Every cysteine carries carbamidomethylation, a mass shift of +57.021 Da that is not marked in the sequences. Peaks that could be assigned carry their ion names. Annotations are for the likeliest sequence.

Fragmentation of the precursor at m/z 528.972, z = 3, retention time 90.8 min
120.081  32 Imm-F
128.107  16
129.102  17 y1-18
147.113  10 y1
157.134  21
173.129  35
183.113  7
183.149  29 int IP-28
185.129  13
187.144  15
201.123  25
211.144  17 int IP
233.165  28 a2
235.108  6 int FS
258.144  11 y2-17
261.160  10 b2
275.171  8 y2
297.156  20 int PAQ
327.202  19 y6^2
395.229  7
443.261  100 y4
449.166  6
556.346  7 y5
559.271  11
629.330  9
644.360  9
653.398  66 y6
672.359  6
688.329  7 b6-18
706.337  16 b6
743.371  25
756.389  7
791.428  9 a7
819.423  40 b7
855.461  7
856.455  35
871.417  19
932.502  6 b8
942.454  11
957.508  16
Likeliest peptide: LFSDKDLIPLPAQK (99%)
Modified residues: none
Chemical formula: C74H121N17O21
Measured neutral mass: 1583.894 Da
Residues whose order the peaks leave open: L1-F2, S3-D6, P11-A12

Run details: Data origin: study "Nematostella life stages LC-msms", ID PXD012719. The sample material stems from Nematostella vectensis. Enzyme used for proteolysis: trypsin. Run on Q Exactive, fragmented with HCD.